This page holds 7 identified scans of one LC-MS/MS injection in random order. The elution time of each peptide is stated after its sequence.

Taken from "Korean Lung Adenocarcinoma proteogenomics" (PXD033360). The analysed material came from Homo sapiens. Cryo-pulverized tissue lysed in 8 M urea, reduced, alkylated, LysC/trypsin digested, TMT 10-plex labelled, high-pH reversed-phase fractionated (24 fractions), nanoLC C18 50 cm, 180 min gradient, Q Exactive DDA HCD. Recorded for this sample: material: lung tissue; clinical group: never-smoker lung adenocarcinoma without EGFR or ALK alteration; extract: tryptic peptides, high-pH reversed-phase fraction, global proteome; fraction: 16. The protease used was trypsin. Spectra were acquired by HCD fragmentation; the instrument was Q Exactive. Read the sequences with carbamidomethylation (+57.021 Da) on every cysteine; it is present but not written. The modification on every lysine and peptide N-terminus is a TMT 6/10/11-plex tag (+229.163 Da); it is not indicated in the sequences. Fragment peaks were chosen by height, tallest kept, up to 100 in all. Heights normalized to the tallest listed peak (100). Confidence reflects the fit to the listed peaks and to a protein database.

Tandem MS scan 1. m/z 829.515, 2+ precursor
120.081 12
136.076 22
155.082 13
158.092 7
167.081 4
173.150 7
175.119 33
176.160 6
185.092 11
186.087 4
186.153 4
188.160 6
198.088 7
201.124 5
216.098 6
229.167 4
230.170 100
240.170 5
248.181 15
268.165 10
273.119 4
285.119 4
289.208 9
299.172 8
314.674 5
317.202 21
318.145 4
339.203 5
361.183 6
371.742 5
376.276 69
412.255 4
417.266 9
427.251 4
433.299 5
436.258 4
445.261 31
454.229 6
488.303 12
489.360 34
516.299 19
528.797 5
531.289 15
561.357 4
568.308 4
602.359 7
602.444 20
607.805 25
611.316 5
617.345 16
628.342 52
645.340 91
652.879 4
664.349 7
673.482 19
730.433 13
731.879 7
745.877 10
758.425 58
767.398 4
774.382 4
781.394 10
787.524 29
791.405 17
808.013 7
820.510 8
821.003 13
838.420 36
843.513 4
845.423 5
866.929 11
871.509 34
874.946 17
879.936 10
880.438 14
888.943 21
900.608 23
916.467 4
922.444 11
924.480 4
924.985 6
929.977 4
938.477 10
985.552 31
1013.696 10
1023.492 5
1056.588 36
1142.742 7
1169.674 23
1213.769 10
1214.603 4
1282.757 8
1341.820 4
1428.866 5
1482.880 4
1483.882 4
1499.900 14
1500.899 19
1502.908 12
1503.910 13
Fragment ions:
230.170  intact tag
645.340  b4
376.276  y1
758.425  b5
1056.588  b8
871.509  b6
489.360  y2
445.261  b2
985.552  b7
787.524  y5
1169.674  b9
900.608  y6
317.202  b1
602.444  y3
516.299  b3
673.482  y4
617.345  a4
730.433  a5
821.003  precursor-NH3++
488.303  a3
1013.696  y7
1213.769  y9
289.208  a1
417.266  a2
820.510  precursor-H2O++
1282.757  b10
299.172  internal INA
1142.742  y8
158.092  internal NA-CO
427.251  b2-H2O
843.513  a6
1341.820  y10
186.087  internal NA
412.255  internal IINA
Candidate: SQAEIINALLK
Est. probability: 0.99
Recorded at 166.2 min

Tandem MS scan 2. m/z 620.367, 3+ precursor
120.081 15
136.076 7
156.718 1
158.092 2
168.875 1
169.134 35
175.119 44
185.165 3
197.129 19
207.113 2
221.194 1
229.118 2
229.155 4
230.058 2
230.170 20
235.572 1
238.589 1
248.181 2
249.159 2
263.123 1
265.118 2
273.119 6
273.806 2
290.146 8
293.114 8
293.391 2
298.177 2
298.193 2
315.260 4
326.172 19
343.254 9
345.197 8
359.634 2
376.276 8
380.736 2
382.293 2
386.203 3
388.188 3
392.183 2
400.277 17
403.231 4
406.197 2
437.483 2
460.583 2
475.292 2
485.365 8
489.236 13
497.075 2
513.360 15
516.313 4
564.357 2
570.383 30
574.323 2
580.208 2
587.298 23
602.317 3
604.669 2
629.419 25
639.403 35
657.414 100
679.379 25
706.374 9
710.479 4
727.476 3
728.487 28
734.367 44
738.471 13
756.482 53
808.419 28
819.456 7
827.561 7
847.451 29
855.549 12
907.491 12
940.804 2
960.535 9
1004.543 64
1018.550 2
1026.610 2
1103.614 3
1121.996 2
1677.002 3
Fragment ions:
657.414  b5
1004.543  y8
756.482  b6
175.119  y1
169.134  internal VP-CO
639.403  b5-H2O
570.383  b4
808.419  y6
728.487  a6
629.419  a5
679.379  y5
230.170  intact tag
197.129  internal VP
326.172  internal PVE
400.277  b2
513.360  b3
489.236  internal PVEY
738.471  b6-H2O
907.491  y7
855.549  b7
343.254  b1
485.365  a3
293.114  internal EY
290.146  y2
136.076  immonium Y
827.561  a7
273.119  y2-NH3
315.260  a1
516.313  y4
403.231  y3
386.203  y3-NH3
1103.614  y9
602.317  internal PVEYL
388.188  internal EYL-H2O
392.183  internal VEY
265.118  internal EY-CO
229.118  internal VE
406.197  internal EYL
158.092  y1-NH3
Candidate: LGLGSVVPVEYLLDR
Est. probability: 0.99
Recorded at 177.2 min

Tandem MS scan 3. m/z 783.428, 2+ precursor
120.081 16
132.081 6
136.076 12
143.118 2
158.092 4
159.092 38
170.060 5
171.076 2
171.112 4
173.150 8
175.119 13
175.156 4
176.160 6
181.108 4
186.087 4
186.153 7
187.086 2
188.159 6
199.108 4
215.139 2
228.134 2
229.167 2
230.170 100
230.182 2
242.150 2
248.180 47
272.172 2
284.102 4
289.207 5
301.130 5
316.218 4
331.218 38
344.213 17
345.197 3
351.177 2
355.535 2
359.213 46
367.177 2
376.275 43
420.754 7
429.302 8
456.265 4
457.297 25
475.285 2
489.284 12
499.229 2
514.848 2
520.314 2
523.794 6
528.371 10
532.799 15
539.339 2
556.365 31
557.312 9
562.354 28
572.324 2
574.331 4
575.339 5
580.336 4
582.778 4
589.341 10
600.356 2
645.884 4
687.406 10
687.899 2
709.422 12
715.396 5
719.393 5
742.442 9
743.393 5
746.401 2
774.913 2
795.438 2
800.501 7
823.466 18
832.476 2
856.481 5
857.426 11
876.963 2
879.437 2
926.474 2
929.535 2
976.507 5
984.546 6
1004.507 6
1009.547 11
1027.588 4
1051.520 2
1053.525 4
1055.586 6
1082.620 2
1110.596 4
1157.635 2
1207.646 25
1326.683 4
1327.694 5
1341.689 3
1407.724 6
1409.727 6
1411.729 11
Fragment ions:
230.170  intact tag
359.213  b1
376.275  y1
331.218  a1
159.092  immonium W
562.354  y2
1207.646  y7
823.466  y4
120.081  immonium F
709.422  y3
1009.547  y5
557.312  b3
1004.507  b6
715.396  a4
976.507  a6
743.393  b4
456.265  b2
1110.596  y6
499.229  internal PTWN
774.913  precursor-NH3++
Candidate: EPTWNFWK
Est. probability: 0.99
Recorded at 164.1 min

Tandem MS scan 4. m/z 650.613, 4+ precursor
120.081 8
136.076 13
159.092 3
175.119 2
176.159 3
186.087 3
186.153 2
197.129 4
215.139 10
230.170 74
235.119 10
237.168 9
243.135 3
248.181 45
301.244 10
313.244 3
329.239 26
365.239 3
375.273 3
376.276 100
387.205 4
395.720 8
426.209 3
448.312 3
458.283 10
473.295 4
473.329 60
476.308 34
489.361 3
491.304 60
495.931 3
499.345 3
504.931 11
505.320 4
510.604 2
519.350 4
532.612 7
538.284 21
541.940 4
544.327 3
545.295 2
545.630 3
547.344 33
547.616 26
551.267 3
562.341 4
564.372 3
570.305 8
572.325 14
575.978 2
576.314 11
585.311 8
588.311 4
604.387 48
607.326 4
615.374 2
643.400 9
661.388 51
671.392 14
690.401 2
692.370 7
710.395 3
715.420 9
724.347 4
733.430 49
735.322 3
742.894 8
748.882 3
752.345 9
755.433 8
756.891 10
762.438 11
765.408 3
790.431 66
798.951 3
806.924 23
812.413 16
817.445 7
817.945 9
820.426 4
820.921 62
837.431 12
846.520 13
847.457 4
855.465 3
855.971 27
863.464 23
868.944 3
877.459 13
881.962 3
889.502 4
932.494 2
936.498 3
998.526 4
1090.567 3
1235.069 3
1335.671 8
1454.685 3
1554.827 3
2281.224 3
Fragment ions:
376.276  y1
230.170  intact tag
790.431  b5
820.921  b12++
491.304  y2
661.388  b4
733.430  y4
604.387  y3
476.308  b2
547.344  b3
855.971  y12++
329.239  b1
547.616  b12+++
812.413  b12-NH3++
846.520  y5
877.459  b13++
762.438  a5
504.931  b11+++
215.139  internal IE-CO
301.244  a1
756.891  b11++
715.420  y4-H2O
585.311  b13+++
120.081  immonium F
755.433  y10++
692.370  b10++
998.526  b15++
519.350  a3
847.457  y12-NH3++
473.295  y2-H2O
889.502  b6
243.135  internal IE
186.087  internal AN
1090.567  b8
798.951  y11++
551.267  internal HREQ
544.327  y7++
448.312  a2
868.944  b13-NH3++
Candidate: VFANEVNSHREQIIELDK
Est. probability: 0.99
Recorded at 140.5 min

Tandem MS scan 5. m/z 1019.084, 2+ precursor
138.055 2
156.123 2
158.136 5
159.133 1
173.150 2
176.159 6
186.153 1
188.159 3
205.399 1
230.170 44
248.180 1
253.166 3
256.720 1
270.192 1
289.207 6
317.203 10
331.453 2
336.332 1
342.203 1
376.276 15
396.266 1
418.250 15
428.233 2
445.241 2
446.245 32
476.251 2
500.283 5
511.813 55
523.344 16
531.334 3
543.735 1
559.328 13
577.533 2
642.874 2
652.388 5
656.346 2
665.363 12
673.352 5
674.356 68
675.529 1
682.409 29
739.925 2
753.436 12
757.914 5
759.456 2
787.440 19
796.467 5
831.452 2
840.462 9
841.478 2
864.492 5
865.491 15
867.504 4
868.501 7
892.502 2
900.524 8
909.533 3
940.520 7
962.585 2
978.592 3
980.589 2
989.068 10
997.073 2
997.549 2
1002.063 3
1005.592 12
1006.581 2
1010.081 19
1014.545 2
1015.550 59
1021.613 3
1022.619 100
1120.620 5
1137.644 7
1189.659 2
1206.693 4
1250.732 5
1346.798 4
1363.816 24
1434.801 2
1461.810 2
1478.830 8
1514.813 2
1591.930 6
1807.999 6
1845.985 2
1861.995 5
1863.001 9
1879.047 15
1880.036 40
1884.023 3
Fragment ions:
1022.619  y6
674.356  b4
1015.550  b7
511.813  y6++
230.170  intact tag
446.245  b2
682.409  y9++
1363.816  y9
1010.081  precursor-H2O++
787.440  b5
523.344  y2
376.276  y1
418.250  a2
559.328  b3
753.436  y4
1005.592  y6-NH3
317.203  b1
1478.830  y10
900.524  b6
1137.644  y7
1591.930  y11
289.207  a1
500.283  internal IRTE
652.388  y3
757.914  b11++
1250.732  y8
796.467  y11++
1120.620  y7-NH3
1346.798  y9-NH3
909.533  y5
531.334  a3
831.452  b12++
656.346  b4-H2O
739.925  y10++
997.549  b7-H2O
1461.810  y10-NH3
1514.813  b11
642.874  b9++
892.502  y5-NH3
428.233  b2-H2O
342.203  internal IDL
270.192  internal IR
Candidate: SEIDLLDIRTEFK
Est. probability: 0.99
Recorded at 162.8 min

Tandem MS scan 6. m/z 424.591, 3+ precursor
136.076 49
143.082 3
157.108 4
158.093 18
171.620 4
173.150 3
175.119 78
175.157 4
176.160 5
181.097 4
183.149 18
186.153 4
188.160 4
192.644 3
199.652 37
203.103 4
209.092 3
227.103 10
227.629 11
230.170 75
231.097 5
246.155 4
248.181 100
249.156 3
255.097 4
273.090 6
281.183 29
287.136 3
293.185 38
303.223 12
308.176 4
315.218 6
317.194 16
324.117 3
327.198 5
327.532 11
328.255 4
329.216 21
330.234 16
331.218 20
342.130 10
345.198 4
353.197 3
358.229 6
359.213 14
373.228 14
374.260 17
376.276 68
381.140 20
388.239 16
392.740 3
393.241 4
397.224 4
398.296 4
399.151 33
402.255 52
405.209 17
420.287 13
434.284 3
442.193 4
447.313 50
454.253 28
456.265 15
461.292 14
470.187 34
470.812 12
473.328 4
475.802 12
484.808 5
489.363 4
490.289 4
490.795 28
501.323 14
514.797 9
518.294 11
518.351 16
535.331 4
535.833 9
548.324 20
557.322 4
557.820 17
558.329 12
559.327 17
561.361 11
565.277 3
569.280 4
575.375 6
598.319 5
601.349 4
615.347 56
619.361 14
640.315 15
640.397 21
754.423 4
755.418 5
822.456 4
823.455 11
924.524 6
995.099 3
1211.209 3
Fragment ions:
175.119  y1
230.170  intact tag
615.347  y5
402.255  b2
640.397  b4-NH3
329.216  b4++
331.218  b1
158.093  y1-NH3
405.209  y3
374.260  a2
501.323  b3
475.802  b7-H2O++
303.223  a1
518.294  y4
924.524  y8-NH3
598.319  y5-NH3
484.808  b7++
473.328  a3
754.423  y6-NH3
308.176  y5++
157.108  y1-H2O
434.284  b6++
287.136  y2-NH3
Candidate: TAVRPITER
Est. probability: 0.99
Recorded at 82.6 min

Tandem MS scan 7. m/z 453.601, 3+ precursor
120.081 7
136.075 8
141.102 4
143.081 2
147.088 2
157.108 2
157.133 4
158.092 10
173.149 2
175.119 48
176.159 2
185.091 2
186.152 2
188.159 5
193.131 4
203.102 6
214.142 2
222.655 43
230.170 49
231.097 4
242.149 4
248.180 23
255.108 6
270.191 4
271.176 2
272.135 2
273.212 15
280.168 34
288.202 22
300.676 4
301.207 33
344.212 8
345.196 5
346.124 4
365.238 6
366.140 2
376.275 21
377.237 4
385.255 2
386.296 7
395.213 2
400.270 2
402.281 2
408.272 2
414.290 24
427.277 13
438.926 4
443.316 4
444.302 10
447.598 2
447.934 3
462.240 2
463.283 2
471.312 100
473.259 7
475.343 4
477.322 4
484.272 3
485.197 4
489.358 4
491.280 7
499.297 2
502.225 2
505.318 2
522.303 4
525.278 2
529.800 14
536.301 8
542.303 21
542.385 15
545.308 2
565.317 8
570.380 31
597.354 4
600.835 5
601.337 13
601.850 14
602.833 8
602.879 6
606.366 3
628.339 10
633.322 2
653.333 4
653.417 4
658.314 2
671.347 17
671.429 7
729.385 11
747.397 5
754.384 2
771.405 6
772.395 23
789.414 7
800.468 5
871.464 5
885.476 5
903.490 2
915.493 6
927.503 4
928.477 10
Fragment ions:
471.312  b3
230.170  intact tag
175.119  y1
222.655  y3++
280.168  y4++
301.207  b1
570.380  b4
414.290  b2
772.395  y6-NH3
288.202  y2
542.303  y4-NH3
671.347  y5-NH3
273.212  a1
542.385  a4
529.800  y9++
427.277  y3-NH3
928.477  y8-NH3
444.302  y3
158.092  y1-NH3
536.301  b8++
473.259  y8++
671.429  b5
386.296  a2
789.414  y6
915.493  b7
771.405  y6-H2O
203.102  internal TE-CO
871.464  y7-NH3
800.468  b6
653.417  b5-H2O
231.097  internal TE
443.316  a3
346.124  internal TED
270.191  y2-H2O
927.503  y8-H2O
447.934  precursor-H2O+++ isotope
447.598  precursor-H2O+++
272.135  internal DR
214.142  y3-NH3++
157.108  y1-H2O
271.176  y2-NH3
502.225  internal TEDR
395.213  y6++
Candidate: ALGVTEDRLR
Est. probability: 0.99
Recorded at 106.3 min